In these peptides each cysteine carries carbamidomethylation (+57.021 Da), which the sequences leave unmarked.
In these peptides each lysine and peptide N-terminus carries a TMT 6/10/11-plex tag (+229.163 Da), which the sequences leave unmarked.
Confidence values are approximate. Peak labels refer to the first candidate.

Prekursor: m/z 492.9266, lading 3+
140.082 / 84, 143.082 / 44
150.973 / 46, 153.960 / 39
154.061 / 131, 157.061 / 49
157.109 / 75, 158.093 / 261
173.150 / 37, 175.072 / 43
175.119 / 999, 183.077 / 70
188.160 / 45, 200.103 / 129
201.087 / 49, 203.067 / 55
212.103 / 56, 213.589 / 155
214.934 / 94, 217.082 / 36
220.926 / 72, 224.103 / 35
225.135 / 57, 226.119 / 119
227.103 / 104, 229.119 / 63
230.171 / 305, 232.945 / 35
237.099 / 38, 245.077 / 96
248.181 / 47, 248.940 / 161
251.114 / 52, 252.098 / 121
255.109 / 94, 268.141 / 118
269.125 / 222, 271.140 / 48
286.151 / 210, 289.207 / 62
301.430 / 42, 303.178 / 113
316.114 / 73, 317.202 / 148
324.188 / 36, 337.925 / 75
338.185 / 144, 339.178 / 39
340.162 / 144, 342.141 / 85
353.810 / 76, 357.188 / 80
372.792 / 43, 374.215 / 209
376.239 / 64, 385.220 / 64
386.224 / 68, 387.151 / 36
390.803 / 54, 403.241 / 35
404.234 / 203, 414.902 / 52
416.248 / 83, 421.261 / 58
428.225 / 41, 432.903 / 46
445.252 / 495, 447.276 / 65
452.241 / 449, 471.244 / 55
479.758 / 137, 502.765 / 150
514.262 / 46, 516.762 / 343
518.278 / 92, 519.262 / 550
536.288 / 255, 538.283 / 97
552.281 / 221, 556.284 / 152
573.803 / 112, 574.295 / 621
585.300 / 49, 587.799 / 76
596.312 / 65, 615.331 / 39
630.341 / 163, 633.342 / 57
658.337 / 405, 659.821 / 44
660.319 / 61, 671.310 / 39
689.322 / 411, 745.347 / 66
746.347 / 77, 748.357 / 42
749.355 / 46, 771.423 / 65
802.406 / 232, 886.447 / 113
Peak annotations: 175.12 -> y1+ +R, 303.18 -> y2+ +Q, 374.22 -> y3+ +A, 445.25 -> y4+ +A, 574.30 -> y5+ +E, 689.32 -> y6+ +D, 802.41 -> y7+ +L, 479.76 -> y8++ +R, 317.20 -> b1+ +S, 404.23 -> b2+ +S, 519.26 -> b3+ +D, 338.19 -> b4++ +R, 452.24 -> b6++ +LD, 516.76 -> b7++ +E, 552.28 -> b8++ +A, 587.80 -> b9++ +A, 157.11 -> y1-H2O+, 158.09 -> y1-NH3+, 286.15 -> y2-NH3+, 357.19 -> y3-NH3+, 428.23 -> y4-NH3+, 556.28 -> y5-H2O+, 671.31 -> y6-H2O+, 471.24 -> y8-NH3++, 386.22 -> b2-H2O+, 658.34 -> b4-NH3+, 771.42 -> b5-NH3+, 886.45 -> b6-NH3+, 289.21 -> a1+, 376.24 -> a2+, 143.08 -> internal AA, 175.07 -> internal SD-CO, 183.08 -> internal EA-H2O, 200.10 -> internal AQ, 201.09 -> internal EA, 203.07 -> internal SD, 217.08 -> internal DE-CO, 229.12 -> internal LD, 245.08 -> internal DE, 271.14 -> internal AAQ, 316.11 -> internal DEA, 385.22 -> internal DRL, 387.15 -> internal DEAA, 514.26 -> internal RLDE, 230.17 -> intact tag
First choice: SSDRLDEAAQR (99%)
PTMs: only the fixed ones
Calculated monoisotopic mass: 1475.7531 Da
Matched intensity: 65%
Protein match: Pre-mRNA-splicing factor SYF1 (Xab2, Q9DCD2)
Position in protein: 189-199
Taxon: Mus musculus

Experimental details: The sample was taken from Mus musculus. Sample details: run type: fraction series; material: hippocampus; time: 12 months of age; extract: RIPA-insoluble fraction (8 M urea, 2% SDS); tmt mix: wild type and N40K transgenic; fraction: 15. Proteins were proteolysed with trypsin. Instrument = Q Exactive HF; fragmentation = HCD.